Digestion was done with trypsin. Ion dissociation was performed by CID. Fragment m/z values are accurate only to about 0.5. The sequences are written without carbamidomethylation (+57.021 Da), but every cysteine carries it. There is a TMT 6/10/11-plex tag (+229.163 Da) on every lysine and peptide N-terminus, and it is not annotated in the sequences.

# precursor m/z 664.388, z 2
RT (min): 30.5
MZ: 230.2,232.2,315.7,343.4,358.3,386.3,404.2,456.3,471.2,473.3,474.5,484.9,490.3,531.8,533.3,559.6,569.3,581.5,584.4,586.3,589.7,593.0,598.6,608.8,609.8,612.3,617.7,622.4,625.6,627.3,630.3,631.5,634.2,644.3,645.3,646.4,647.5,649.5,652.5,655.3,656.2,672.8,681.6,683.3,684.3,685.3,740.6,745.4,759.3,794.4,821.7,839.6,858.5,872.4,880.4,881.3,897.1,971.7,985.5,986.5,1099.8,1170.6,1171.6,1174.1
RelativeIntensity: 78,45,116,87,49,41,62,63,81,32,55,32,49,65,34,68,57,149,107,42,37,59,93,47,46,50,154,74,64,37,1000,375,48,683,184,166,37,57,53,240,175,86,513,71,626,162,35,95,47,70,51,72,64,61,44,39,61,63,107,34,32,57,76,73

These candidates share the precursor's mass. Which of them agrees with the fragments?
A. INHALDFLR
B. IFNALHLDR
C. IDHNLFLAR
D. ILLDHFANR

Answer: D
Match counts for b and y ions: 2 for A, 3 for B, 3 for C and 10 for D.

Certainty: probable, 90%
Other possibilities: LLLDHFANR [outside chance, 10%]
Peak labels for the leading candidate: b1 343.4, b2 456.3, b3 569.3, y5-NH3 627.3, y5 644.3, y5 M+1 645.3, parent-H2O++ 655.3, b4 684.3, b4 M+1 685.3, y6 759.3, y7 872.4, y8 985.5, y8 M+1 986.5